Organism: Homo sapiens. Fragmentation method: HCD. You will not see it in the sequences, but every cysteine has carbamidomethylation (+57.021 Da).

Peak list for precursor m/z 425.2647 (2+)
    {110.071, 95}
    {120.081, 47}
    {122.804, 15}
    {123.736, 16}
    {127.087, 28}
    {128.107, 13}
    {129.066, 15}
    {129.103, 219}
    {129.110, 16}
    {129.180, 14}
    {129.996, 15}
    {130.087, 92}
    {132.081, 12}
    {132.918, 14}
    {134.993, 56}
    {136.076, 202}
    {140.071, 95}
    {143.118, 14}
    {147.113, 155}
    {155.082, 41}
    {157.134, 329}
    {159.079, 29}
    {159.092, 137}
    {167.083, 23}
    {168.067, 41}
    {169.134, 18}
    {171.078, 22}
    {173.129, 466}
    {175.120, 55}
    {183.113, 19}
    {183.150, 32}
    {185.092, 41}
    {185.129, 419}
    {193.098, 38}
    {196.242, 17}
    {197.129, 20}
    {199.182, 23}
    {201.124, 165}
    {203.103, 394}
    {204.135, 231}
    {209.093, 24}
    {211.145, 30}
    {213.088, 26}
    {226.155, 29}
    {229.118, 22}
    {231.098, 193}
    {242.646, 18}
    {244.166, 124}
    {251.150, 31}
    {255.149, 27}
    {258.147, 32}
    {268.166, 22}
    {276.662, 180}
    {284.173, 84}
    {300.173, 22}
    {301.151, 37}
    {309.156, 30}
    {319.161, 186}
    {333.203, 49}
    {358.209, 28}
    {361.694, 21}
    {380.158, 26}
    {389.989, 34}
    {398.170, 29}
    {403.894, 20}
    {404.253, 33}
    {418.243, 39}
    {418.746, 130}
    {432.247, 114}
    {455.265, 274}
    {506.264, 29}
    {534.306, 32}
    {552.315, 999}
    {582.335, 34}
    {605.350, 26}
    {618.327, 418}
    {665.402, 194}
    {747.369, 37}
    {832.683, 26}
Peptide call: ALLPPNPK
Match confidence: very high, 99%
Chemical formula: C40H68N10O10; Mass error: +3.4 ppm; Matched intensity: 42%; Protein: Macrophage scavenger receptor types I and II (MSR1, P21757); Species: Homo sapiens; Observed mass: 848.515 Da; Stretches of unproven order: A1-L2
Ion assignments:
552.32  y5
185.13  b2
157.13  a2
455.27  y4
129.10  y1-18
665.40  y6
276.66  y5^2+
147.11  y1
244.17  y2
130.09  y1-17
333.20  y6^2+
309.16  int. PPN
226.16  y2-18
358.21  y3